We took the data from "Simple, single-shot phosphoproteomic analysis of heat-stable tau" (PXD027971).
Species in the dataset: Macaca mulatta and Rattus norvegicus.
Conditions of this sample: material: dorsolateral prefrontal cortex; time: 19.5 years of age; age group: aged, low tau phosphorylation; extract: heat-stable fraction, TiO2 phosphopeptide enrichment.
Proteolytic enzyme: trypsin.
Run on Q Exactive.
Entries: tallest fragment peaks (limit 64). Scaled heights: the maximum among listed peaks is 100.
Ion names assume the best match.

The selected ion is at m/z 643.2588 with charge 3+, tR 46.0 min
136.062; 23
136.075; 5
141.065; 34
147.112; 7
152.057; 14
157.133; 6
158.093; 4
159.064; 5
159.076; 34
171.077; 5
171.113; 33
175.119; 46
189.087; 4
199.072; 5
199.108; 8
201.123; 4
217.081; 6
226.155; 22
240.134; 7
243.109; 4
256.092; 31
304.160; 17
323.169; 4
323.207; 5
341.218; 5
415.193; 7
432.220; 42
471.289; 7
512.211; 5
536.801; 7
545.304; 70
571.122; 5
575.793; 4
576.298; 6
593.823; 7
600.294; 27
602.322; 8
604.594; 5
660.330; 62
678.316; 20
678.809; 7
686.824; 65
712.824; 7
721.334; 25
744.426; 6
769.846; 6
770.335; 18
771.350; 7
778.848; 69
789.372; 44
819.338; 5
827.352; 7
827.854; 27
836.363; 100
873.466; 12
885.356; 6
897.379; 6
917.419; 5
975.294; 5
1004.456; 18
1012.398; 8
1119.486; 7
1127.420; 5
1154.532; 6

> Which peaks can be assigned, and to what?
141.065,b2-H2O
158.093,y1-NH3
159.076,b2
175.119,y1
189.087,internal TD-CO
199.072,internal TD-H2O
217.081,internal TD
256.092,b3-H2O
304.160,y2
415.193,y3-NH3
432.220,y3
545.304,y4
660.330,y5
678.316,y11-NH3^2
686.824,y11^2
721.334,y12-H3PO4^2
770.335,y12^2
771.350,y6-H2O
778.848,y13-H3PO4^2
789.372,y6
836.363,y14-H3PO4^2
885.356,y14^2
917.419,y7
1004.456,y8
1119.486,y9

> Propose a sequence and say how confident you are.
{"GTDDS[Phospho]PRDSQEDLQER": "confident"}